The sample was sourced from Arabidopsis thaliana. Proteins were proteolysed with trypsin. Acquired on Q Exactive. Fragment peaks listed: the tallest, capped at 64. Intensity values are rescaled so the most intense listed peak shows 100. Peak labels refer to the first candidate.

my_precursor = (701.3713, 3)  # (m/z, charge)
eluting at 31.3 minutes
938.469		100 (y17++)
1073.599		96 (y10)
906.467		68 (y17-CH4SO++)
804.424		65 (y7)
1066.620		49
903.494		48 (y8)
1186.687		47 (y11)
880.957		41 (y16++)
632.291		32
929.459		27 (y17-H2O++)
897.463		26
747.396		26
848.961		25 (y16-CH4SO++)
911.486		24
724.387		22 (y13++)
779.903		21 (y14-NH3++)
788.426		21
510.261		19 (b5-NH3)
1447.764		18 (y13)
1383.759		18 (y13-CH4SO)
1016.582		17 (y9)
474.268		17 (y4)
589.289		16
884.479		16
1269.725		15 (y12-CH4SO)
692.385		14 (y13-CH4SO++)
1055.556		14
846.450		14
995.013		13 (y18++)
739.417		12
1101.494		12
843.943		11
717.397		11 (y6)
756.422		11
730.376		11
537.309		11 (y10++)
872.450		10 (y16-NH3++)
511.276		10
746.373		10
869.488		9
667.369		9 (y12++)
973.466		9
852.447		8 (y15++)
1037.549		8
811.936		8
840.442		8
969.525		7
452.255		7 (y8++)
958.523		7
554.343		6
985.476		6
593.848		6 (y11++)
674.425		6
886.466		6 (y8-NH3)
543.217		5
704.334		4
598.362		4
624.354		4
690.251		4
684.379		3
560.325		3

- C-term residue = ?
  That is arginine (R).

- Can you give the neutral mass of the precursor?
  It is 2101.092 Da, since (m/z − 1.00728) × 3 gives that value.

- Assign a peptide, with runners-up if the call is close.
  LIDGQQNM(ox)LGLVSKDEAVR (prob. 99%)

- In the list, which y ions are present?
  y4, y6, y7, y8, y9, y10, y11, y12, y13, y15, y16, y17 and y18.

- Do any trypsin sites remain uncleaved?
  1 missed, following K14.